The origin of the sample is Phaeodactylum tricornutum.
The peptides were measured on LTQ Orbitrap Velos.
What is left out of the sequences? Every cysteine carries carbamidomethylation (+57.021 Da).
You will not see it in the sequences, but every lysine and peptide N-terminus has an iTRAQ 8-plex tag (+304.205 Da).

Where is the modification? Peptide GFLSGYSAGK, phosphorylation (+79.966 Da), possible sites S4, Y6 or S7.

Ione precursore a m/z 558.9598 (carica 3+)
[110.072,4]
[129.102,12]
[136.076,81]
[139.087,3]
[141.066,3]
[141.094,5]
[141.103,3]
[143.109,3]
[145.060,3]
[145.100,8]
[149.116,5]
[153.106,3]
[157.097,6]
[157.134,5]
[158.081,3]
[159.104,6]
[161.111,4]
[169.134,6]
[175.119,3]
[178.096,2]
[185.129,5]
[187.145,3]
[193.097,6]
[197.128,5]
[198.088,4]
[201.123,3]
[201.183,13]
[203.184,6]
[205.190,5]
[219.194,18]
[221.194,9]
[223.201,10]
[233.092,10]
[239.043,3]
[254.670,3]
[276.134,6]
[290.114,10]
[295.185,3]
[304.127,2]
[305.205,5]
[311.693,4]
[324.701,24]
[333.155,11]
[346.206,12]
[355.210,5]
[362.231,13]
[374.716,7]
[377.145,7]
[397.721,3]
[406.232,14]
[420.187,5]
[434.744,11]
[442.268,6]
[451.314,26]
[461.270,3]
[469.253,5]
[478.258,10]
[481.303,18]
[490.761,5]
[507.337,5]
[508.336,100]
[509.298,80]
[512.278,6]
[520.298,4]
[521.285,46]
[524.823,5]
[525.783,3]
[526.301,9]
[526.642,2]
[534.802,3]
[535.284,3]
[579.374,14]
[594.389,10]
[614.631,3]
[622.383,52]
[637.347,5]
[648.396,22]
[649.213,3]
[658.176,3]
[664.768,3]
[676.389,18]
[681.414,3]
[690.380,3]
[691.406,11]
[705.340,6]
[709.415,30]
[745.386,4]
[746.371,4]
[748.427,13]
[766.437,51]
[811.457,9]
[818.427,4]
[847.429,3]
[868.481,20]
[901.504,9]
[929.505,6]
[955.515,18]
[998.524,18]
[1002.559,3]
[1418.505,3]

There is a fit between y4 at 746.371 and b6 at 929.505 and S7, and none between y4 at 746.371 and b6 at 929.505 and Y6. Placement on S7 fits b4 at 709.415, b5 at 766.437 and b6 at 929.505; placement on S4 does not. The modification is located at S7, i.e. GFLSGYS[Phospho]AGK.

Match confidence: very strong, 99%
Interpreted peaks: 508.34 y2; 136.08 Y immonium; 509.30 b2; 622.38 b3; 766.44 b5; 709.42 b4; 451.31 y1; 324.70 y4-H3PO4²⁺; 648.40 y4-H3PO4; 868.48 y6-H3PO4; 998.52 b7-H3PO4; 955.52 y7-H3PO4; 481.30 a2; 406.23 y5-H3PO4²⁺; 579.37 y3; 362.23 b1; 748.43 b5-H2O; 691.41 b4-H2O; 434.74 y6-H3PO4²⁺; 478.26 y7-H3PO4²⁺; 594.39 a3; 526.30 precursor-H3PO4³⁺; 811.46 y5-H3PO4; 901.50 a6; 929.51 b6; 746.37 y4; 145.06 int. SG; 681.41 a4; 239.04 int. S[Phospho]A; 534.80 y8-H3PO4²⁺; 254.67 y2²⁺; 201.12 int. LS; 526.64 precursor-H3PO4³⁺ 13C